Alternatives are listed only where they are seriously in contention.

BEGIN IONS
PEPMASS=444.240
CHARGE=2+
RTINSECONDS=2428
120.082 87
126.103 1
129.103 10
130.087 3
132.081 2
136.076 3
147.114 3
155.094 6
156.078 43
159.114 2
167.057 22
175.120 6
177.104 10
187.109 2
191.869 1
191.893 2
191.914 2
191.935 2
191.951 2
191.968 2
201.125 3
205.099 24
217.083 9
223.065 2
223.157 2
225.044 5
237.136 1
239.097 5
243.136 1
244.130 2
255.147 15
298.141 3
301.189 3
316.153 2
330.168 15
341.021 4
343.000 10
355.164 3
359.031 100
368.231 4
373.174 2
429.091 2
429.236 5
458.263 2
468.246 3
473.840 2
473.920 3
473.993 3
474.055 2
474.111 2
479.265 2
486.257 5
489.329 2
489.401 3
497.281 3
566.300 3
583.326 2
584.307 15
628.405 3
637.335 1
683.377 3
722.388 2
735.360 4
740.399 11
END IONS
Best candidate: FGVSELVH, probability 99%
Mods: none; Formula: C41H62N10O12; Intensity explained: 52%; Backbone bonds with an ion: 6 of 7; Protein match: Structure-specific endonuclease subunit SLX4 (SLX4, Q8IY92); Position in protein: 777-784; Taxon: Homo sapiens; Measured neutral mass: 886.465 Da; Termini: one end was not made by the enzyme
What each peak is:
- imm. F, 120.08
- y1+, 156.08
- int(VS-CO), 159.11
- a2+, 177.10
- int(VS), 187.11
- b2+, 205.10
- int(SE), 217.08
- y2-H2O+, 237.14
- int(EL), 243.14
- int(GVS), 244.13
- y2+, 255.15
- int(VSE-H2O), 298.14
- int(VSE), 316.15
- int(SEL), 330.17
- y3+, 368.23
- int(GVSE), 373.17
- int(VSEL), 429.24
- y4-H2O+, 479.27
- y5-H2O+, 566.30
- y5+, 584.31
- y6+, 683.38
- y7-H2O+, 722.39
- y7+, 740.40

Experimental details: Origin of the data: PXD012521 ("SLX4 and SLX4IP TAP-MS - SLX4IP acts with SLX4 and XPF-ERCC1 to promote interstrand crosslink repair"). Sample origin: Homo sapiens. Sample details: strain: HEK293T; material: cells; treatment: untreated; extract: tandem affinity purification (streptavidin and S-protein beads). Protein digestion was performed with trypsin. Instrument: Q Exactive (fragmentation by HCD).